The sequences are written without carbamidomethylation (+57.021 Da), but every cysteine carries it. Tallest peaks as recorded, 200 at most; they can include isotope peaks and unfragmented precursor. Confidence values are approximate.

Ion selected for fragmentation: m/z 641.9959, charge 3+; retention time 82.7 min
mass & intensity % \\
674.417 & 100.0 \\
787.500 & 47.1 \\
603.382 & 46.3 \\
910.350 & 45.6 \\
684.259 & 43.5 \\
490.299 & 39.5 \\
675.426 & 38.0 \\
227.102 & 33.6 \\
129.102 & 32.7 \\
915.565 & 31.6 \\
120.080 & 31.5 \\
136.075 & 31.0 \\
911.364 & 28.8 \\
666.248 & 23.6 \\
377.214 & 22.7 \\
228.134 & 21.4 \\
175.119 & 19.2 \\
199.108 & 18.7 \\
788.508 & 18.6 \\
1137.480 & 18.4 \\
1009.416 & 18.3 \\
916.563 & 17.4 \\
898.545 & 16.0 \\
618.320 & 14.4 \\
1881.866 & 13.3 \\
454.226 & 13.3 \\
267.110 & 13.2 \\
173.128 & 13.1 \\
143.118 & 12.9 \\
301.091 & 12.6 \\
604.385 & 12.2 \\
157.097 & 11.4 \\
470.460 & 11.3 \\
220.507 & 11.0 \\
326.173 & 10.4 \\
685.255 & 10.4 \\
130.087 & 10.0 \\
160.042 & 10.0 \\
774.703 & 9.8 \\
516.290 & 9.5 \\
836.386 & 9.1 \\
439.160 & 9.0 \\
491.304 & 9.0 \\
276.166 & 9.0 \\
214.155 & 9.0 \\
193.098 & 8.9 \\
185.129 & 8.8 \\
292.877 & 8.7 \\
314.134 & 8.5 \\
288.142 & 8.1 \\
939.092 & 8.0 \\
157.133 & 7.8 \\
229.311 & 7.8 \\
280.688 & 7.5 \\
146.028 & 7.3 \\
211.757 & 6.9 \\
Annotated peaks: 175.119: y1, 276.166: y2, 377.214: y3, 490.299: y4, 603.382: y5, 674.417: y6, 787.500: y7, 915.565: y8, 267.110: b2, 439.160: b4, 684.259: b7, 910.350: b9, 1009.416: b10, 1137.480: b11, 898.545: y8-NH3, 666.248: b7-H2O, 157.133: int. IA-CO, 185.129: int. IA, 199.108: int. PE-CO, 227.102: int. PE, 228.134: int. VQ, 314.134: int. SPE, 326.173: int. PEV, 454.226: int. PEVQ, 491.304: y4 isotope, 604.385: y5 isotope, 675.426: y6 isotope, 788.508: y7 isotope, 916.563: y8 isotope
Candidate: HEGDTGSPEVQIALLTTR
Match confidence: 99%
Formula: C81H134N24O30 | Calculated mass: 1922.9698 Da | Share of listed intensity explained: 67% | Bonds covered: 12 of 17 | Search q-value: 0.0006 | Observed mass: 1922.966 Da | Stretches of unproven order: H1-E2, G3-D4, T5-S7, P8-E9

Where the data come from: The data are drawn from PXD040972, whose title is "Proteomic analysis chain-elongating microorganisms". Recorded for this sample: organism: Clostridium kluyveri-dominated enrichment culture; material: cell pellet; medium: mineral medium. Proteolysis: trypsin. MS instrument: Q Exactive | fragmentation: HCD.